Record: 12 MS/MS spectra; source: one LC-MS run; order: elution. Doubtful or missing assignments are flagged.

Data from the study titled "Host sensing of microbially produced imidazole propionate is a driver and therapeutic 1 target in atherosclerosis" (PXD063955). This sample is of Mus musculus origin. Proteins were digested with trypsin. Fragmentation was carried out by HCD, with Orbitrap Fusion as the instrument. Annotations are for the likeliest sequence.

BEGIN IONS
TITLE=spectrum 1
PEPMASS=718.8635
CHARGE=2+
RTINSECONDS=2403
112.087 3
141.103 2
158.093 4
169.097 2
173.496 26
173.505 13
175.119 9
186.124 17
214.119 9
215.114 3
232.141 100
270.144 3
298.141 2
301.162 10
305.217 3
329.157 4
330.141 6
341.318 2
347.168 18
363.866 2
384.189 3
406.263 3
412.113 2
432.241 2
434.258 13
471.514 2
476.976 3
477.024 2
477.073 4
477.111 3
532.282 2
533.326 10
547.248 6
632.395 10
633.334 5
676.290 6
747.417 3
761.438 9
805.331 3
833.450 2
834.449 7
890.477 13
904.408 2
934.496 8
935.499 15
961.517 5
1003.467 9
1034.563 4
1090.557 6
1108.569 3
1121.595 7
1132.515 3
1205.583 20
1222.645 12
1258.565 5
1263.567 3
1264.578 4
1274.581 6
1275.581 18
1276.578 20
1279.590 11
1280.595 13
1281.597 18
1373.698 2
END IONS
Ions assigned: 112.09 = imm R-NH3, 158.09 = y1-NH3+, 175.12 = y1+, 215.11 = y2-NH3+, 232.14 = y2+, 305.22 = whole tag, 329.16 = y3-H2O+, 330.14 = y3-NH3+, 347.17 = y3+, 406.26 = a1+, 434.26 = b1+, 533.33 = b2+, 547.25 = y5+, 632.40 = b3+, 676.29 = y6+, 761.44 = b4+, 805.33 = y7+, 890.48 = b5+, 904.41 = y8+, 961.52 = b6+, 1003.47 = y9+, 1090.56 = b7+, 1205.58 = b8+
First choice: [+304.2071]-EVVEEAEN[+0.9840]GR
Assignment confidence: 99%

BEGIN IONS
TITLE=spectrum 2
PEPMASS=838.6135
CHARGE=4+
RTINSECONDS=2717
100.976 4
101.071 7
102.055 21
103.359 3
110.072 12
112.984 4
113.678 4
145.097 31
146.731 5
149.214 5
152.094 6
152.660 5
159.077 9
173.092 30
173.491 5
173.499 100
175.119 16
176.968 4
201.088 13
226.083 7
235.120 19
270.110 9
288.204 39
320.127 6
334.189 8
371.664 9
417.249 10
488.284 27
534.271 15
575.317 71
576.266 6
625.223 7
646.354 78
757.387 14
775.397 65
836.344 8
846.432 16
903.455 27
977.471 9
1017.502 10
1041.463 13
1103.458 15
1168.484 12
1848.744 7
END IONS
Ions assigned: 101.07 = imm Q, 102.06 = imm E, 110.07 = imm H, 145.10 = a2+, 159.08 = int AS, 173.09 = b2+, 175.12 = y1+, 201.09 = int AE, 235.12 = int PH, 288.20 = y2+, 320.13 = b3+, 334.19 = int PHV, 371.66 = b7++, 417.25 = y3+, 488.28 = y4+, 534.27 = int PHVAE, 575.32 = y5+, 646.35 = y6+, 757.39 = y7-H2O+, 775.40 = y7+, 846.43 = y8+, 903.46 = y9+, 977.47 = b10-CH4SO+, 1017.50 = y10+, 1041.46 = b10+, 1103.46 = b20++
First choice: TAM[+15.9949]STPHVAEPAENEHDEQDENGAEASAELR
Assignment confidence: 98%

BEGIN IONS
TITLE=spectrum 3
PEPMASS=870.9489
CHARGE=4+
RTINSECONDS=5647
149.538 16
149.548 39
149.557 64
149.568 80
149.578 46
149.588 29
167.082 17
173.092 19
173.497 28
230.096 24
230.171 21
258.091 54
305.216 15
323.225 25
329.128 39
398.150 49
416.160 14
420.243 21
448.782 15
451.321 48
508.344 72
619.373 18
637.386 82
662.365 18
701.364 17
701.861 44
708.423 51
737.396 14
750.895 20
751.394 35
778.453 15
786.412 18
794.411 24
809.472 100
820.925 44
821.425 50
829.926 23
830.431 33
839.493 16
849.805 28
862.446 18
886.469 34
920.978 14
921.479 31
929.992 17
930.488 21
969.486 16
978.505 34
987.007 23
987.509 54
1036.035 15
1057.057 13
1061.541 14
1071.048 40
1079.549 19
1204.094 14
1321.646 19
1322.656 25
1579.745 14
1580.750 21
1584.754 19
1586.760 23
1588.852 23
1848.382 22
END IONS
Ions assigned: 305.22 = whole tag, 329.13 = int PC[+57.0215]A, 416.16 = int SPC[+57.0215]A, 451.32 = y1+, 508.34 = y2+, 619.37 = y3-H2O+, 637.39 = y3+, 701.36 = b9++, 701.86 = b9++ isotope, 708.42 = y4+, 750.90 = b10++, 751.39 = b10++ isotope, 794.41 = b11++, 809.47 = y5+, 820.93 = b12-H2O++, 821.43 = b12-H2O++ isotope, 829.93 = b12++, 830.43 = b12++ isotope, 886.47 = b13++, 920.98 = b14-H2O++, 921.48 = b14-NH3++, 929.99 = b14++, 930.49 = b14++ isotope, 978.51 = b15-NH3++, 987.01 = b15++, 987.51 = b15++ isotope
First choice: [+304.2071]-LWTHTSDQQVSAISNPSPC[+57.0215]ASVTAEGK[+304.2071] picked at isotope +1
Assignment confidence: 65%
Alternatives: [+304.2071]-LWTHTSDQQVSAISN[+0.9840]PSPC[+57.0215]ASVTAEGK[+304.2071] (prob. 25%)
The 1 Da shift has two readings: isotope or deamidation.

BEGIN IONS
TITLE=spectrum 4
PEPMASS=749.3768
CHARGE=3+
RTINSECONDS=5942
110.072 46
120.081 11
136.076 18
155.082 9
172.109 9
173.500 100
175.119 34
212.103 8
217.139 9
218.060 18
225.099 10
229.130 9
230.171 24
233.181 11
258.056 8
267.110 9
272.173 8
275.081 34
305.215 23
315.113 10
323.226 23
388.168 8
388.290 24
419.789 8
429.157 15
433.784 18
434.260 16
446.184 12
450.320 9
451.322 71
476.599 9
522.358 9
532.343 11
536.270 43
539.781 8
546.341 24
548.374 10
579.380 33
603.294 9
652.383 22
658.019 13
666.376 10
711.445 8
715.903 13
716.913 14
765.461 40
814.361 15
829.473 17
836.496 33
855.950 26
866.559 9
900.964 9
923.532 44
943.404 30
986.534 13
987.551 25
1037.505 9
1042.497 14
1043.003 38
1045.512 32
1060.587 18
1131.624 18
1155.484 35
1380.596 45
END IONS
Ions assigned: 110.07 = imm H, 212.10 = int GGP, 218.06 = b2+, 275.08 = b3+, 305.22 = whole tag, 315.11 = int PGC[+57.0215], 388.17 = int C[+57.0215]GGL, 429.16 = b5+, 451.32 = y1+, 579.38 = y2+, 658.02 = y16+++, 666.38 = y9++, 715.90 = y10++, 765.46 = y3+, 829.47 = y13++, 836.50 = y4+, 923.53 = y5+, 986.53 = y16++, 1060.59 = y6+, 1131.62 = y7+
First choice: C[+57.0215]GGPGC[+57.0215]GGLVTVAHSAWQK[+304.2071]
Assignment confidence: 99%

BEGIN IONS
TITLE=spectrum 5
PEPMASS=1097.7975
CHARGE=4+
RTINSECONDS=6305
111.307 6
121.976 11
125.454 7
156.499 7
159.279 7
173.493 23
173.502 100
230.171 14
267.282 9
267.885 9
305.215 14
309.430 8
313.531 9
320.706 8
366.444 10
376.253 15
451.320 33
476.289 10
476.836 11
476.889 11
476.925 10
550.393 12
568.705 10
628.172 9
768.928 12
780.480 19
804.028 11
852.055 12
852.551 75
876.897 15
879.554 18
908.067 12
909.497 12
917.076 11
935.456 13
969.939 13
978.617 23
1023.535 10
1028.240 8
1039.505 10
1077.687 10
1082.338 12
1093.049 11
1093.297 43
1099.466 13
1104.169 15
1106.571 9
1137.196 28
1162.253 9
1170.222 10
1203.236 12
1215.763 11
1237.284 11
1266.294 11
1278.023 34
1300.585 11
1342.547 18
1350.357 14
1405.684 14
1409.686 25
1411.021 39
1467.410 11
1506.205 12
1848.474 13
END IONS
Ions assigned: 305.22 = whole tag, 376.25 = b1+, 451.32 = y1+, 550.39 = y2+, 568.71 = y10+++, 780.48 = y4+, 804.03 = y9++, 852.55 = y10++, 876.90 = b15++, 879.55 = y5+, 908.07 = y11-H2O++, 917.08 = y11++, 969.94 = b17++, 978.62 = y6+, 1077.69 = y7+, 1093.05 = precursor-H2O++++, 1093.30 = precursor-NH3++++, 1104.17 = b26+++, 1137.20 = b27+++, 1170.22 = b28+++, 1203.24 = b29+++, 1278.02 = b22++, 1342.55 = b23++
First choice: [+304.2071]-ASESPAGGGSSEC[+57.0215]RDGEEEENDEPPK[+304.2071]VVVTEVK[+304.2071] picked at isotope +1
Assignment confidence: 90%

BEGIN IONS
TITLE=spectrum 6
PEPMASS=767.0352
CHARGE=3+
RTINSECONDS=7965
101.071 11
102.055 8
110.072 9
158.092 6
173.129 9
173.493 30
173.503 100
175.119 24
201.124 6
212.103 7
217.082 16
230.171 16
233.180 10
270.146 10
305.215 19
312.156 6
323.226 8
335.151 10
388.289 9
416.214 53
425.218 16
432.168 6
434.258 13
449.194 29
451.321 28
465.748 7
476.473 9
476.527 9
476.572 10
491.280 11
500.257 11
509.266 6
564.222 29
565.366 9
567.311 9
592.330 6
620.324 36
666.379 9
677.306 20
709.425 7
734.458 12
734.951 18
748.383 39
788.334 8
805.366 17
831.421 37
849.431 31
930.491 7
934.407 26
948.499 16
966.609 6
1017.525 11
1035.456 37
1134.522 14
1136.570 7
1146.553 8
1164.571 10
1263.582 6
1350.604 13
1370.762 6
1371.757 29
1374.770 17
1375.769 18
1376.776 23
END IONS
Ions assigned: 101.07 = imm Q, 102.06 = imm E, 158.09 = y1-NH3+, 173.13 = int TV-CO, 175.12 = y1+, 201.12 = int TV, 217.08 = int SE, 305.22 = whole tag, 335.15 = y2+, 416.21 = int QTVS, 432.17 = y3-NH3+, 434.26 = b1+, 449.19 = y3+, 491.28 = b2+, 564.22 = y4+, 592.33 = a3+, 620.32 = b3+, 677.31 = y5+, 748.38 = b4+, 788.33 = y6-NH3+, 805.37 = y6+, 831.42 = b5-H2O+, 849.43 = b5+, 930.49 = b6-H2O+, 934.41 = y7+, 948.50 = b6+, 1017.53 = b7-H2O+, 1035.46 = y8+, 1134.52 = y9+, 1164.57 = b8+, 1350.60 = y11+
First choice: [+304.2071]-EGEQTVSEVTEQLDNC[+57.0215]R picked at isotope +1
Assignment confidence: 99%

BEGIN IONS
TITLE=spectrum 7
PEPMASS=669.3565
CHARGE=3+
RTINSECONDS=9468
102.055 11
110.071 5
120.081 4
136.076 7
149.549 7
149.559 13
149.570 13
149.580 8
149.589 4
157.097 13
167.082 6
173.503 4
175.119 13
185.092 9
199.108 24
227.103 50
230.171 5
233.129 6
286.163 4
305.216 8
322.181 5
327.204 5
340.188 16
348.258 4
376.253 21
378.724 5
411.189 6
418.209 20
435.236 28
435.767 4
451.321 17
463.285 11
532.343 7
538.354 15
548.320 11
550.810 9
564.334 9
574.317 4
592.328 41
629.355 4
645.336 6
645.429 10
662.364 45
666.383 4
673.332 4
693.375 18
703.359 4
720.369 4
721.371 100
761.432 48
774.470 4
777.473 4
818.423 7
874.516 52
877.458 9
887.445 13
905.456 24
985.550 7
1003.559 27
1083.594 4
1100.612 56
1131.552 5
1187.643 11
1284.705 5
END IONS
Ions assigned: 102.06 = imm E, 136.08 = imm Y, 157.10 = int PS-CO, 167.08 = int PS-H2O, 175.12 = y1+, 185.09 = int PS, 199.11 = int EP-CO, 227.10 = int EP, 305.22 = whole tag, 327.20 = int LVN, 340.19 = int PEL, 348.26 = a1+, 376.25 = b1+, 411.19 = int EPSP, 418.21 = y3-NH3+, 435.24 = y3+, 463.29 = b2+, 548.32 = y4+, 550.81 = y9++, 564.33 = a3+, 574.32 = b3-H2O+, 592.33 = b3+, 645.34 = y5-NH3+, 662.36 = y5+, 666.38 = int PELVNL, 693.38 = a4+, 703.36 = b4-H2O+, 721.37 = b4+, 761.43 = y6+, 818.42 = b5+, 874.52 = y7+, 877.46 = a6+, 887.45 = b6-H2O+, 905.46 = b6+, 985.55 = y8-H2O+, 1003.56 = y8+, 1083.59 = y9-NH3+, 1100.61 = y9+, 1131.55 = b8+, 1187.64 = y10+, 1284.71 = y11+
First choice: [+304.2071]-ASEEPSPELVNLPYR picked at isotope +1
Assignment confidence: 99%

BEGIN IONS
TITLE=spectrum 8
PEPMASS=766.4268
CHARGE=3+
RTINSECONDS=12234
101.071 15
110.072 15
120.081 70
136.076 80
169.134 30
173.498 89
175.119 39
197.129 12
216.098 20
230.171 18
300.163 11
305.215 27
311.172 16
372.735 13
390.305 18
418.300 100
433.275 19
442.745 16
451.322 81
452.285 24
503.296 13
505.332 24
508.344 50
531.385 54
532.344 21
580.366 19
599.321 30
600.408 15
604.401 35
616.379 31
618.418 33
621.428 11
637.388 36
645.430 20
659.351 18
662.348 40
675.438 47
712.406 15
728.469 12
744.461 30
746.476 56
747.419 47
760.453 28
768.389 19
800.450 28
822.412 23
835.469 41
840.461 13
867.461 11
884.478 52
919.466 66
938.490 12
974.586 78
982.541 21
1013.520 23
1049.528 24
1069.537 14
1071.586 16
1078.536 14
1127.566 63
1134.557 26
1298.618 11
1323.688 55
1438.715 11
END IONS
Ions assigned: 101.07 = imm Q, 110.07 = imm H, 175.12 = y1+, 305.22 = whole tag, 311.17 = int PVN, 390.31 = a1+, 418.30 = b1+, 442.75 = y7++, 503.30 = y4+, 531.39 = b2+, 600.41 = b3-H2O+, 616.38 = y5+, 618.42 = b3+, 662.35 = y11++, 728.47 = b4-H2O+, 746.48 = b4+, 747.42 = y6+, 867.46 = y7-NH3+, 884.48 = y7+, 974.59 = b6+, 1013.52 = y8+, 1127.57 = y9+, 1323.69 = y11+, 1438.72 = y12+
First choice: [+304.2071]-IISQLDPVNEHMLNTIR
Assignment confidence: 99%

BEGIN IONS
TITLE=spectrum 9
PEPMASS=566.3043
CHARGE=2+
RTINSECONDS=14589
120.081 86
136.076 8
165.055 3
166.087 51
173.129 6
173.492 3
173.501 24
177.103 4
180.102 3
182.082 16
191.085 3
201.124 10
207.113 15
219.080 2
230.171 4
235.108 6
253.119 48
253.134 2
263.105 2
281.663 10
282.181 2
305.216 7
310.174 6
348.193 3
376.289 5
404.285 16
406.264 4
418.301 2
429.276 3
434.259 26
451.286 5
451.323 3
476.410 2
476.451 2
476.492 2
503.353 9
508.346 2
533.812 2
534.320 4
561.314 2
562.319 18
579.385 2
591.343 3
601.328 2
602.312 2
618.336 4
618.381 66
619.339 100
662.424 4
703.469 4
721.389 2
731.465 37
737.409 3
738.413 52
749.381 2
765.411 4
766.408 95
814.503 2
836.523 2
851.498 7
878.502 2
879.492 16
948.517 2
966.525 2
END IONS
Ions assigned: 120.08 = imm F, 166.09 = y1+, 173.13 = int LS-CO, 201.12 = int LS, 235.11 = y2-H2O+, 253.12 = y2+, 305.22 = whole tag, 348.19 = y3-H2O+, 406.26 = a1+, 434.26 = b1+, 534.32 = a2+, 562.32 = b2+, 591.34 = a3+, 601.33 = b3-H2O+, 602.31 = b3-NH3+, 619.34 = b3+, 738.41 = a4+, 749.38 = b4-NH3+, 766.41 = b4+, 851.50 = a5+, 879.49 = b5+, 948.52 = b6-H2O+, 966.53 = b6+
First choice: [+304.2071]-EQGFLSF
Assignment confidence: 99%

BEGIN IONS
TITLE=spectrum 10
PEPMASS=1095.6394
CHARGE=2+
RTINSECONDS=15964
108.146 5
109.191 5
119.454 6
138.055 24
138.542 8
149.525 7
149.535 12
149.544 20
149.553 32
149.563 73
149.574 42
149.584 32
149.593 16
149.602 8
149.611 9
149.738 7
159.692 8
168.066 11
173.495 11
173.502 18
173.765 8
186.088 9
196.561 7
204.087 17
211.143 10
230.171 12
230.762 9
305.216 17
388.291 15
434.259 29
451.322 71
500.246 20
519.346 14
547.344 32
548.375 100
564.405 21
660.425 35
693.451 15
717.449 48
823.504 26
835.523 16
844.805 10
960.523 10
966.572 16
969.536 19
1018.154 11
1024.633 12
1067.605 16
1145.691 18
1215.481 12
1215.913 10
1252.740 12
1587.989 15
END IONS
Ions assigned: 305.22 = whole tag, 434.26 = b1+, 451.32 = y1+, 519.35 = a2+, 547.34 = b2+, 548.38 = y2+, 660.43 = b3+, 717.45 = b4+, 823.50 = y5+, 1024.63 = b7+
First choice: [+304.2071]-ELLGPPLVEN[+0.9840]GFAPK[+304.2071]
Assignment confidence: 85%

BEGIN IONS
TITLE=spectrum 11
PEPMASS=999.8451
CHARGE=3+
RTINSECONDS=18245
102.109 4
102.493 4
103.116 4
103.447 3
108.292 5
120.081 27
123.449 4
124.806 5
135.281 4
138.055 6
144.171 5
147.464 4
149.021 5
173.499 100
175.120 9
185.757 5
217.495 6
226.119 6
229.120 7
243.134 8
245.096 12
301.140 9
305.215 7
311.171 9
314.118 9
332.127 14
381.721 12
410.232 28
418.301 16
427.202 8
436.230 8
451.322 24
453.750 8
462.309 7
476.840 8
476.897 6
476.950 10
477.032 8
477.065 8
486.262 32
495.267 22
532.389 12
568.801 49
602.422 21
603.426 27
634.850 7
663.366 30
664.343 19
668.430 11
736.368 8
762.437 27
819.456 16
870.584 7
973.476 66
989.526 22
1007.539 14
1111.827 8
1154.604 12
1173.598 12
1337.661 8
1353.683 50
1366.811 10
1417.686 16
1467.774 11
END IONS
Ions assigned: 120.08 = imm F, 175.12 = y1+, 305.22 = whole tag, 314.12 = int PM[+15.9949]S-H2O, 332.13 = int PM[+15.9949]S, 436.23 = y3+, 663.37 = b4+, 664.34 = y5+, 762.44 = b5+, 819.46 = b6+, 973.48 = y8+, 989.53 = b8-H2O+, 1007.54 = b8+, 1154.60 = b9+, 1173.60 = y10+, 1353.68 = y12-CH4SO+, 1417.69 = y12+, 1467.77 = b12+
First choice: [+304.2071]-GTEAVGSTFLEAIPM[+15.9949]SLPPDVEFNR
Assignment confidence: 95%

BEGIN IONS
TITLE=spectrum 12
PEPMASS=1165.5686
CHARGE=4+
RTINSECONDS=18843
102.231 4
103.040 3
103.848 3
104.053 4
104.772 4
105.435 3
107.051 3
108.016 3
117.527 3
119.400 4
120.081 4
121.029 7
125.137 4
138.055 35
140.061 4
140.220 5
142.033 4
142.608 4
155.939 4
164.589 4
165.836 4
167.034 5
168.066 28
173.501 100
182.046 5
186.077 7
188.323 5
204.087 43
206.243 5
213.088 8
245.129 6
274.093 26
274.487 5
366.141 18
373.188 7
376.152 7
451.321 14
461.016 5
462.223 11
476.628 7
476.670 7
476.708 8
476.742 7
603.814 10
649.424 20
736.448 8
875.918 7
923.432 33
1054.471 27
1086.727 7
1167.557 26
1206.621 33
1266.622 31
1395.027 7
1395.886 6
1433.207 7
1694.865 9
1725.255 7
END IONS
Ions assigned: 104.05 = imm M, 120.08 = imm F, 373.19 = int PFQ, 376.15 = int PDY, 451.32 = y1+, 603.81 = y8++, 649.42 = y3+, 736.45 = y4+, 923.43 = b6+, 1054.47 = b7+, 1167.56 = b8+, 1206.62 = y8+, 1266.62 = b9+
First choice: [+304.2071]-SESGEEMLVPFQDAPVEVEENTELPDYLPEDESPTK[+304.2071] picked at isotope +1
Assignment confidence: 85%